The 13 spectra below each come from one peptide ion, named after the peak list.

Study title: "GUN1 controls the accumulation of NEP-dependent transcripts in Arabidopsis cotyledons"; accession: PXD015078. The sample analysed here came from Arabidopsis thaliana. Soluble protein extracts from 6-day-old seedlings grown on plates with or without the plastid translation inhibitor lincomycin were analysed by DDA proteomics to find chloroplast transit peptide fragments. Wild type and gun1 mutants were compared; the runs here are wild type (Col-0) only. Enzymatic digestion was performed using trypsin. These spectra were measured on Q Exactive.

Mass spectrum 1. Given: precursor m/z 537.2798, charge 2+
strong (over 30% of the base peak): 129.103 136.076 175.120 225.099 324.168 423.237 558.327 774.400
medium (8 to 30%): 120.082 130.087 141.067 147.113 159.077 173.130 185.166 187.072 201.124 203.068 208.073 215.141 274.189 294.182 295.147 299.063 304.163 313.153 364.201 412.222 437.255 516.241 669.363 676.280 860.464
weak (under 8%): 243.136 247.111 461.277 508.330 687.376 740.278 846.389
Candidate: ADISEPSQVK (very high)
Modifications: none | Chemical formula: C45H76N12O18 | Cleavages seen: 6 of 9
Peak assignments: 147.113 (y1 +K), 461.277 (y4 +SQV), 558.327 (y5 +P), 687.376 (y6 +E), 774.400 (y7 +S), 187.072 (b2 +AD), 129.103 (y1-H2O), 130.087 (y1-NH3), 669.363 (y6-H2O), 159.077 (a2), 313.153 (internal PSQ), 412.222 (internal PSQV)

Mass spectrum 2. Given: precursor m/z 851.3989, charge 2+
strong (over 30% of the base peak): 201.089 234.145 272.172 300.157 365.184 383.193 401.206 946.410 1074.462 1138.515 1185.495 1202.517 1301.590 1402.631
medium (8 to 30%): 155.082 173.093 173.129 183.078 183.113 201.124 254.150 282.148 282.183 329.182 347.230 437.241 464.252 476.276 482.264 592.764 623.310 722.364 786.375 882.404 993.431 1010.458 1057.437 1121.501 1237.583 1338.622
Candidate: EAVTVQQC[+57.0215]YM[+15.9949]ELSK (very high)
Modifications: carbamidomethylation on C8 and oxidation on M10 | Chemical formula: C71H116N18O26S2 | Cleavages seen: 11 of 13 | Protein match: UDP-arabinopyranose mutase 1 (RGP1, Q9SRT9) | Location: 308-321 | Organism: Arabidopsis thaliana
Peak assignments: 234.145 (y2 +SK), 347.230 (y3 +L), 476.276 (y4 +E), 623.310 (y5 +M[+15.9949]), 786.375 (y6 +Y), 946.410 (y7 +C[+57.0215]), 1074.462 (y8 +Q), 1202.517 (y9 +Q), 1301.590 (y10 +V), 1402.631 (y11 +T), 201.089 (b2 +EA), 300.157 (b3 +V), 401.206 (b4 +T), 882.404 (y7-CH4SO), 1057.437 (y8-NH3), 1185.495 (y9-NH3), 592.764 (y9-H2O 2+), 183.078 (b2-H2O), 282.148 (b3-H2O), 383.193 (b4-H2O), 482.264 (b5-H2O), 173.093 (a2), 173.129 (internal VT-CO), 183.113 (internal VT-H2O), 201.124 (internal VT), 329.182 (internal TVQ)

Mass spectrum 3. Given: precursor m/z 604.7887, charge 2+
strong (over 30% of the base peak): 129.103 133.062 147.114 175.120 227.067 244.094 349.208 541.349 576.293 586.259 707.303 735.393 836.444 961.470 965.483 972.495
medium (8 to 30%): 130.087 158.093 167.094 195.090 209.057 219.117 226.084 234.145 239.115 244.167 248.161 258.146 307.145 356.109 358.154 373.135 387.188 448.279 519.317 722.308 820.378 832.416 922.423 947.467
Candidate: DQETESAVTTK (very high)
Modifications: none | Chemical formula: C48H81N13O23 | Cleavages seen: 8 of 10
Peak assignments: 147.114 (y1 +K), 248.161 (y2 +T), 349.208 (y3 +T), 448.279 (y4 +V), 519.317 (y5 +A), 735.393 (y7 +ES), 836.444 (y8 +T), 965.483 (y9 +E), 244.094 (b2 +DQ), 373.135 (b3 +E), 129.103 (y1-H2O), 130.087 (y1-NH3), 947.467 (y9-H2O), 226.084 (b2-H2O), 227.067 (b2-NH3), 356.109 (b3-NH3), 258.146 (internal SAV), 387.188 (internal ESAV)

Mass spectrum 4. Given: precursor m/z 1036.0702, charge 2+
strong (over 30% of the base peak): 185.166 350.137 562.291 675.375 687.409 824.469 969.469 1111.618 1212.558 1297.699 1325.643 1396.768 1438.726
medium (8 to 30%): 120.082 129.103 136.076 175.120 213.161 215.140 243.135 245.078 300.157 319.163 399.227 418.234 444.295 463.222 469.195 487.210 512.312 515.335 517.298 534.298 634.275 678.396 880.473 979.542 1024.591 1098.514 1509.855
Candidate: LVYDALVWSSLHGLVVGDK (very high)
Modifications: none | Chemical formula: C97H151N23O27 | Cleavages seen: 11 of 18
Peak assignments: 319.163 (y3 +GDK), 418.234 (y4 +V), 517.298 (y5 +V), 687.409 (y7 +GL), 824.469 (y8 +H), 1024.591 (y10 +SL), 1111.618 (y11 +S), 1297.699 (y12 +W), 1396.768 (y13 +V), 1509.855 (y14 +L), 213.161 (b2 +LV), 562.291 (b5 +YDA), 675.375 (b6 +L), 129.103 (y1-H2O), 185.166 (a2), 534.298 (a5), 300.157 (internal DAL), 350.137 (internal YDA), 399.227 (internal DALV), 463.222 (internal YDAL), 136.076 (imm Y)

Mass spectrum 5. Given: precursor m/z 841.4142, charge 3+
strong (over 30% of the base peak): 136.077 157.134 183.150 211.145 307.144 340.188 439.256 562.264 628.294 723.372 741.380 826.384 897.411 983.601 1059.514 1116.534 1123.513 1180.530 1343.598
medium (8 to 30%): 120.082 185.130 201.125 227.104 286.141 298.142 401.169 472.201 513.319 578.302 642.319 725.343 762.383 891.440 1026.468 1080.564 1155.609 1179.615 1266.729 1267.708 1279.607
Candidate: ALGDDIGVPIEVYGPEATM[+15.9949]TGIC[+57.0215]K (very high)
Modifications: oxidation on M19 and carbamidomethylation on C23 | Chemical formula: C109H176N26O38S2 | Cleavages seen: 14 of 23 | Protein match: ATP-citrate synthase alpha chain protein 1 (ACLA-1, Q9SGY2) | Location: 390-413 | Organism: Arabidopsis thaliana
Peak assignments: 307.144 (y2 +C[+57.0215]K), 578.302 (y5 +TGI), 725.343 (y6 +M[+15.9949]), 826.384 (y7 +T), 897.411 (y8 +A), 1026.468 (y9 +E), 1123.513 (y10 +P), 562.264 (y10 2+), 1180.530 (y11 +G), 1343.598 (y12 +Y), 891.440 (y16 2+), 185.130 (b2 +AL), 472.201 (b5 +GDD), 642.319 (b7 +IG), 741.380 (b8 +V), 1080.564 (b11 +PIE), 1179.615 (b12 +V), 762.383 (y7-CH4SO), 1059.514 (y10-CH4SO), 1116.534 (y11-CH4SO), 1279.607 (y12-CH4SO), 723.372 (b8-H2O), 157.134 (a2), 183.150 (internal PI-CO), 211.145 (internal PI), 227.104 (internal PE), 286.141 (internal LGD), 298.142 (internal PEA), 340.188 (internal PIE), 401.169 (internal LGDD), 439.256 (internal VPIE), 136.077 (imm Y)

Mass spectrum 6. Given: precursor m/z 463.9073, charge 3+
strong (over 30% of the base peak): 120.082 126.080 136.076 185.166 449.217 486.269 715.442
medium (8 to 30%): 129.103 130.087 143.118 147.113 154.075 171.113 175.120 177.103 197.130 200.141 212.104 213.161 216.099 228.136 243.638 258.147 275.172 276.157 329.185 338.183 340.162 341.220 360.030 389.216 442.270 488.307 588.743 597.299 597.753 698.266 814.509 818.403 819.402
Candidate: LTNIEGFEPNQK (very high)
Modifications: none | Chemical formula: C61H96N16O21 | Cleavages seen: 7 of 11
Peak assignments: 147.113 (y1 +K), 275.172 (y2 +Q), 389.216 (y3 +N), 486.269 (y4 +P), 243.638 (y4 2+), 819.402 (y7 +GFE), 329.185 (b3 +LTN), 442.270 (b4 +I), 129.103 (y1-H2O), 130.087 (y1-NH3), 258.147 (y2-NH3), 597.299 (y5-H2O), 197.130 (b2-H2O), 340.162 (internal PNQ), 120.082 (imm F)

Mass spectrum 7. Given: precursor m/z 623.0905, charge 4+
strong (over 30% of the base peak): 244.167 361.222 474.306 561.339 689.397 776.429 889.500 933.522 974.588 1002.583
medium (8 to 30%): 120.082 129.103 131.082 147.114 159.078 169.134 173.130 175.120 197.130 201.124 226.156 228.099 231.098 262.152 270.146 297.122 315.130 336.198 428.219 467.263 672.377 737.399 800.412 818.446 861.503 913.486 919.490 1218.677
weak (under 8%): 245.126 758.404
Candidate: GTSSILSEVFLHSLVTEQSLVSR (high)
Modifications: none | Chemical formula: C109H181N29O37 | Cleavages seen: 10 of 22
Peak assignments: 175.120 (y1 +R), 262.152 (y2 +S), 361.222 (y3 +V), 474.306 (y4 +L), 561.339 (y5 +S), 689.397 (y6 +Q), 818.446 (y7 +E), 919.490 (y8 +T), 1218.677 (y11 +SLV), 159.078 (b2 +GT), 245.126 (y2-NH3), 672.377 (y6-NH3), 336.198 (y6-H2O 2+), 228.099 (b3-H2O), 315.130 (b4-H2O), 428.219 (b5-H2O), 131.082 (a2), 173.130 (internal SI-CO), 201.124 (internal SI), 231.098 (internal TE), 120.082 (imm F)

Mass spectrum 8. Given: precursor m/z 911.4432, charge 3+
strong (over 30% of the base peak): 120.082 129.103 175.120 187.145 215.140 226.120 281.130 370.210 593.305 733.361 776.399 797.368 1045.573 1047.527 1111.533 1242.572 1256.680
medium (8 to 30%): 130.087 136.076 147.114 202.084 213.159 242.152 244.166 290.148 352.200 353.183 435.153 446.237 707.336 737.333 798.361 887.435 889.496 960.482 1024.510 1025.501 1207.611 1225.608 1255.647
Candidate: QLQPQEYNTGTFTLSNLGM[+15.9949]FGVDR (high)
Modifications: oxidation on M19 | Chemical formula: C119H182N32O40S | Cleavages seen: 10 of 23
Peak assignments: 175.120 (y1 +R), 290.148 (y2 +D), 446.237 (y4 +GV), 593.305 (y5 +F), 797.368 (y7 +GM[+15.9949]), 1024.510 (y9 +NL), 1111.533 (y10 +S), 242.152 (b2 +QL), 370.210 (b3 +Q), 887.435 (b7), 1047.527 (y10-CH4SO), 352.200 (b3-H2O), 353.183 (b3-NH3), 707.336 (b6-NH3), 1242.572 (b11-H2O), 187.145 (internal TL-CO), 202.084 (internal SN), 215.140 (internal TL), 226.120 (internal QP), 120.082 (imm F), 136.076 (imm Y)

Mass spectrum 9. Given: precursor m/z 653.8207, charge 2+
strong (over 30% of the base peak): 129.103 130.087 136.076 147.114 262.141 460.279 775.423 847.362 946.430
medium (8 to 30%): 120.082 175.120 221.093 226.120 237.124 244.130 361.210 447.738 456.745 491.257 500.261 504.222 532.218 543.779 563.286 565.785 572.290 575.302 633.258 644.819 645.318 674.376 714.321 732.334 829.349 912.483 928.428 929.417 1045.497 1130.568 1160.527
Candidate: YGSSHTVDVVDK (very high)
Modifications: none | Chemical formula: C56H87N15O21 | Cleavages seen: 11 of 11
Peak assignments: 147.114 (y1 +K), 262.141 (y2 +D), 361.210 (y3 +V), 460.279 (y4 +V), 575.302 (y5 +D), 674.376 (y6 +V), 775.423 (y7 +T), 912.483 (y8 +H), 456.745 (y8 2+), 500.261 (y9 2+ +S), 543.779 (y10 2+ +S), 572.290 (y11 2+ +G), 221.093 (b2 +YG), 532.218 (b5 +SSH), 732.334 (b7 +TV), 847.362 (b8 +D), 946.430 (b9 +V), 1045.497 (b10 +V), 1160.527 (b11 +D), 129.103 (y1-H2O), 130.087 (y1-NH3), 244.130 (y2-H2O), 447.738 (y8-H2O 2+), 491.257 (y9-H2O 2+), 563.286 (y11-H2O 2+), 714.321 (b7-H2O), 829.349 (b8-H2O), 928.428 (b9-H2O), 504.222 (a5), 644.819 (precursor-H2O 2+), 136.076 (imm Y), 645.318 (precursor-H2O 2+ iso1)

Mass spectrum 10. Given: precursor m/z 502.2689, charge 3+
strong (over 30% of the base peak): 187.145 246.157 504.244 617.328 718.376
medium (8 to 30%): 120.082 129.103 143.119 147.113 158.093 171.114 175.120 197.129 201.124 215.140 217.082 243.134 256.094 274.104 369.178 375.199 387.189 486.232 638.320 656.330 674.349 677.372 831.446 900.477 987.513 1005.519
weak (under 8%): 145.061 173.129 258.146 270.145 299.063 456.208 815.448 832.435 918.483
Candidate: IGSEISSLTLEEAR (very high)
Modifications: none | Chemical formula: C63H109N17O25 | Cleavages seen: 11 of 13
Peak assignments: 175.120 (y1 +R), 246.157 (y2 +A), 375.199 (y3 +E), 504.244 (y4 +E), 617.328 (y5 +L), 718.376 (y6 +T), 918.483 (y8 +SL), 1005.519 (y9 +S), 171.114 (b2 +IG), 258.146 (b3 +S), 387.189 (b4 +E), 158.093 (y1-NH3), 486.232 (y4-H2O), 900.477 (y8-H2O), 987.513 (y9-H2O), 369.178 (b4-H2O), 656.330 (b7-H2O), 143.119 (a2), 145.061 (internal GS), 173.129 (internal IS-CO), 187.145 (internal LT-CO), 197.129 (internal LT-H2O), 201.124 (internal IS), 215.140 (internal LT), 217.082 (internal SE), 243.134 (internal EI), 256.094 (internal GSE-H2O), 274.104 (internal GSE)

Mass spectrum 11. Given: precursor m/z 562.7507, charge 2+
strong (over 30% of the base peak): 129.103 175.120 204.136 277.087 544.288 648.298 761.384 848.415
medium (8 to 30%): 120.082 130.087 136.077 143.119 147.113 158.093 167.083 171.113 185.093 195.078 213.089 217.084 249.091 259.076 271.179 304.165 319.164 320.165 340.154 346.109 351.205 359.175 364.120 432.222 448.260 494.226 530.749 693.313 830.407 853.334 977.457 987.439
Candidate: M[+15.9949]ESLSEQER (very high)
Modifications: oxidation on M1 | Chemical formula: C43H73N13O20S | Cleavages seen: 7 of 8
Peak assignments: 175.120 (y1 +R), 304.165 (y2 +E), 432.222 (y3 +Q), 648.298 (y5 +SE), 761.384 (y6 +L), 848.415 (y7 +S), 977.457 (y8 +E), 277.087 (b2 +M[+15.9949]E), 364.120 (b3 +S), 158.093 (y1-NH3), 830.407 (y7-H2O), 213.089 (b2-CH4SO), 259.076 (b2-H2O), 346.109 (b3-H2O), 249.091 (a2), 530.749 (precursor-CH4SO 2+), 217.084 (internal ES)

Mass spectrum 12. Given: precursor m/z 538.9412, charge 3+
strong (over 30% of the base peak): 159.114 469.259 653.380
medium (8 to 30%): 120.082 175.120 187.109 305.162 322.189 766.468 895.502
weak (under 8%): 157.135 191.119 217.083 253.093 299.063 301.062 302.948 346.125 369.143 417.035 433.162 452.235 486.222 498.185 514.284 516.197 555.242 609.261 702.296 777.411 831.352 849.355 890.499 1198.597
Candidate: SVETSSEEILAFFR (very high)
Modifications: none | Chemical formula: C72H111N17O25 | Cleavages seen: 7 of 13
Peak assignments: 175.120 (y1 +R), 322.189 (y2 +F), 469.259 (y3 +F), 653.380 (y5 +LA), 766.468 (y6 +I), 895.502 (y7 +E), 187.109 (b2 +SV), 849.355 (b8), 305.162 (y2-NH3), 452.235 (y3-NH3), 486.222 (b5-H2O), 702.296 (b7-H2O), 159.114 (a2), 217.083 (internal SE), 346.125 (internal SEE), 433.162 (internal SSEE), 120.082 (imm F)

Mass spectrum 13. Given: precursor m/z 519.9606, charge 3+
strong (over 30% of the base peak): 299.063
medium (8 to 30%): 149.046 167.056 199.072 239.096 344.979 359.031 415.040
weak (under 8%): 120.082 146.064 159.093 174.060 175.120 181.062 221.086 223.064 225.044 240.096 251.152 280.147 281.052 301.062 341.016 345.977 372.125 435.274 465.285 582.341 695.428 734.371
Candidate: IHLTPWDLFFLR (high)
Modifications: none | Chemical formula: C78H112N18O16 | Cleavages seen: 6 of 11
Peak assignments: 175.120 (y1 +R), 435.274 (y3 +FL), 582.341 (y4 +F), 695.428 (y5 +L), 251.152 (b2 +IH), 465.285 (b4 +LT), 120.082 (imm F), 159.093 (imm W)